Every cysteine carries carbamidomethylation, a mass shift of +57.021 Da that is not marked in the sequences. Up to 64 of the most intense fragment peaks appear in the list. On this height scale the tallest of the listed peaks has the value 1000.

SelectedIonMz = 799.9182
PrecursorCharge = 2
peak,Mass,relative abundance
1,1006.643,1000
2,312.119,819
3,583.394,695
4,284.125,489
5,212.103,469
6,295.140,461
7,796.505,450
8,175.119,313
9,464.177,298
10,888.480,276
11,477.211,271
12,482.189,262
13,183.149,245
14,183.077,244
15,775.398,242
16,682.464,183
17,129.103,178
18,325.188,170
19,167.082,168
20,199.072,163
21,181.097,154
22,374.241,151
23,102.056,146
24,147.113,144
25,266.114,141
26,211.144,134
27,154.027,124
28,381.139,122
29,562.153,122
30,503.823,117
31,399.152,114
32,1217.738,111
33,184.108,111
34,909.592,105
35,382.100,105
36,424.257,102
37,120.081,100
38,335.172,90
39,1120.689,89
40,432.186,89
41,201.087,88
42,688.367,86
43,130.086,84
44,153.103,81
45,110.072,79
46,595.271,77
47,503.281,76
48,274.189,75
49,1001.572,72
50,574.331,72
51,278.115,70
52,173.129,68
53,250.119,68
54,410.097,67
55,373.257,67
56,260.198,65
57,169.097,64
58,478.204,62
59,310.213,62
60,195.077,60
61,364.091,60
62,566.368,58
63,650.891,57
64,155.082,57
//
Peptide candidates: {"EAT(ph)PNPINVPIVVR": "very strong"}
Elemental formula: C68H116N19O23P | Precursor error: -0.7 ppm | Cleavages seen: 11 of 13 | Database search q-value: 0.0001 | Taxon: Neurospora crassa
Labelled peaks: {"a1": 102.056, "y1": 175.119, "b2-H2O": 183.077, "b2": 201.087, "y2": 274.189, "b3-H3PO4": 284.125, "internal VPI": 310.213, "internal NPI": 325.188, "b3-H2O": 364.091, "y3": 373.257, "b3": 382.100, "internal PINV": 424.257, "y9^2": 503.823, "y5-NH3": 566.368, "y5": 583.394, "y12-H3PO4^2": 650.891, "y6": 682.464, "y7": 796.505, "y8": 909.592, "y9": 1006.643, "y10": 1120.689, "y11": 1217.738}

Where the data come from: The sample was taken from Neurospora crassa. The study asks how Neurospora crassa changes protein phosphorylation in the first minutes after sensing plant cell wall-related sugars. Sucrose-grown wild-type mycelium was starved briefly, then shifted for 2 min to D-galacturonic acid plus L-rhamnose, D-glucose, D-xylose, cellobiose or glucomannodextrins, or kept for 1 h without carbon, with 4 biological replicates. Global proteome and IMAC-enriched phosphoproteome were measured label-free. Enzymatic digestion was performed using trypsin. Mass spectrometer used: Q Exactive.